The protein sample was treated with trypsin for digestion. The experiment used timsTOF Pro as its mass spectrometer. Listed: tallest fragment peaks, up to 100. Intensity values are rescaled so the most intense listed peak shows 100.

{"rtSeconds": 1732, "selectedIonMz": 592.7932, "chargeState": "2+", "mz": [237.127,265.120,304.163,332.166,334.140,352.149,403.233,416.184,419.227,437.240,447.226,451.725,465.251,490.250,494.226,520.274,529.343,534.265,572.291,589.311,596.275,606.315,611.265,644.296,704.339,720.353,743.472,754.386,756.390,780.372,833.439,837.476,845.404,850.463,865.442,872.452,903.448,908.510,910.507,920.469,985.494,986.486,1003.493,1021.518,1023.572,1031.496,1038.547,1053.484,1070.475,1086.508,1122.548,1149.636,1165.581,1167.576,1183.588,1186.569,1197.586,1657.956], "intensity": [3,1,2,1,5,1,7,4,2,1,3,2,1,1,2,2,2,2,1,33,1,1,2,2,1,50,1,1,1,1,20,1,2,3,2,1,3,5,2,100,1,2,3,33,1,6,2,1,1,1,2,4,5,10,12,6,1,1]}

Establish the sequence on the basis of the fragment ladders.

Precursor m/z = 592.7932, charge = 2+, neutral mass = 1183.572 Da.

Series: y; read from: C-terminus; start: water plus a proton (19.018):
y2 304.163: +285.145 = possibly E + R, or V + W (order not shown)
y3 403.233: +99.070 = V
y4 589.311: +186.078 = W
y5 720.353: +131.042 = M
y6 833.439: +113.086 = L/I
y7 920.469: +87.030 = S
y8 1021.518: +101.049 = T
The last y ion falls 163.06 short of MH+, which corresponds to Y

Here is the b series, read from the N-terminus and starting from a proton (1.007):
b2 265.120: +264.113 = possibly T + Y (order not shown)
b3 352.149: +87.029 = S
b5 596.275: +244.126 = possibly F + P, or L/I + M (order not shown)

Reading, N- to C-terminus: YTSLMWV(285.145 Da) (unresolved stretches are given as masses). L = Leu or Ile.

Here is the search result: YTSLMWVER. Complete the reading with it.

ER weighs 285.144, for the gap of 285.145.
Peptide mass: 1183.570 Da (calculated).

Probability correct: 0.99
What each peak is:
  920.469 y7
  720.353 y5
  589.311 y4
  1021.518 y8
  833.439 y6
  403.233 y3
  334.140 b3-H2O
  447.226 b4-H2O
  237.127 a2
  903.448 y7-NH3
  304.163 y2
  265.120 b2
  352.149 b3
  572.291 y4-NH3
  596.275 b5
  332.166 int SLM